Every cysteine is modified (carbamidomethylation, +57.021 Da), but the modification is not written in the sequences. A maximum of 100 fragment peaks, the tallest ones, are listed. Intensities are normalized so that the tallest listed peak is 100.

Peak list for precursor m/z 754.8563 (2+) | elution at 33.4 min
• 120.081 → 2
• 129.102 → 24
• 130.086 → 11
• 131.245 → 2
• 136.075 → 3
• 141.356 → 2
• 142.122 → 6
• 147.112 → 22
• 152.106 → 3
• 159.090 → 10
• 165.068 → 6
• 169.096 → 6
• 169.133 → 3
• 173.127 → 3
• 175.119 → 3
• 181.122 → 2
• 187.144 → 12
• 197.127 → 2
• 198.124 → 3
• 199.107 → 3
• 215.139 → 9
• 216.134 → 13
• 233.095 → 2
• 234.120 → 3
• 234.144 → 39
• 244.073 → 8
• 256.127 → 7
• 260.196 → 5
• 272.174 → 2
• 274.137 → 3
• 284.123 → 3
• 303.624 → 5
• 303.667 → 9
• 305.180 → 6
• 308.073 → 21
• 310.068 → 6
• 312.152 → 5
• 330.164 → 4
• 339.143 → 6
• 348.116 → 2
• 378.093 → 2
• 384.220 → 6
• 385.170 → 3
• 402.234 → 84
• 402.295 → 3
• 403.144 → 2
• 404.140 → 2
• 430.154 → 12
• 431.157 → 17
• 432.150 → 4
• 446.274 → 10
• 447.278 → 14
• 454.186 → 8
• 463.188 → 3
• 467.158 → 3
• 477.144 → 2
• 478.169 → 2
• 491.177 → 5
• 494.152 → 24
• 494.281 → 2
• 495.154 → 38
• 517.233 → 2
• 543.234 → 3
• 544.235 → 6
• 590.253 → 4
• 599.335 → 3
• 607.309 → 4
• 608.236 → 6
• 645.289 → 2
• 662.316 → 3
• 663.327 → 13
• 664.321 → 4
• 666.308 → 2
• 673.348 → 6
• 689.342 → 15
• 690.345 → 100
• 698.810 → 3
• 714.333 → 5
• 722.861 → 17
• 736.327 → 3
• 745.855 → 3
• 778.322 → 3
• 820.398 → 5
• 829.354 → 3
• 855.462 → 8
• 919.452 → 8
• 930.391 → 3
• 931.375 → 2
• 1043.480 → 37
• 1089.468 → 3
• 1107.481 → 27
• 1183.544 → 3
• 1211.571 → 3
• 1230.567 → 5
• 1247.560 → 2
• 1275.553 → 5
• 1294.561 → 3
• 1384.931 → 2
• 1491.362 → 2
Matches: no peptide assigned
Measured neutral mass: 1507.698 Da

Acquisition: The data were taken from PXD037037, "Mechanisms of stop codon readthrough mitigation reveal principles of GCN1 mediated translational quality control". The study's record names Caenorhabditis elegans and Homo sapiens. Digestion enzyme: trypsin. Fragmentation by HCD; spectra measured on Q Exactive HF.